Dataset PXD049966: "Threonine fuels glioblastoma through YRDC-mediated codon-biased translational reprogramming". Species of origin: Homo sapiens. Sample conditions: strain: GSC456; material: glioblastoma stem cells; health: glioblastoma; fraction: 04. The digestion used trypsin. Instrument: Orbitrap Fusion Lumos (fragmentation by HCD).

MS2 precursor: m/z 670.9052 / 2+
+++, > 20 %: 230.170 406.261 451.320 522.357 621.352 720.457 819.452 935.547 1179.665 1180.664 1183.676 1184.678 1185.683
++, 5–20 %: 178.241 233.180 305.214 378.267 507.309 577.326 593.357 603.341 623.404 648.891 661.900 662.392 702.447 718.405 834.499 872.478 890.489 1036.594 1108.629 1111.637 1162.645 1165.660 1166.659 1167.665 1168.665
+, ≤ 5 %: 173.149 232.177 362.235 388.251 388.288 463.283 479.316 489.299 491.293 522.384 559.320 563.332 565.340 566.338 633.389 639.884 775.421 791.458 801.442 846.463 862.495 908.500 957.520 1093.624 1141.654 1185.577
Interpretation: [+304.2071]-TTNPTAK[+304.2071] (prob. 99%)
Formula: C46[13C]14H103N11[15N]4O18
Calculated monoisotopic mass: 1339.7957 Da
Mass error: +0.1 ppm
Backbone bonds with an ion: 6 of 6
Observed mass: 1339.796 Da
Order not shown by the fragments: none
Peaks accounted for: 451.320 [y1] | 522.357 [y2] | 623.404 [y3] | 720.457 [y4] | 834.499 [y5] | 935.547 [y6] | 406.261 [b1] | 507.309 [b2] | 621.352 [b3] | 718.405 [b4] | 819.452 [b5] | 890.489 [b6] | 702.447 [y4-H2O] | 489.299 [b2-H2O] | 603.341 [b3-H2O] | 801.442 [b5-H2O] | 872.478 [b6-H2O] | 378.267 [a1] | 479.316 [a2] | 593.357 [a3] | 791.458 [a5] | 862.495 [a6] | 661.900 [precursor-H2O++] | 662.392 [precursor-NH3++] | 305.214 [intact tag]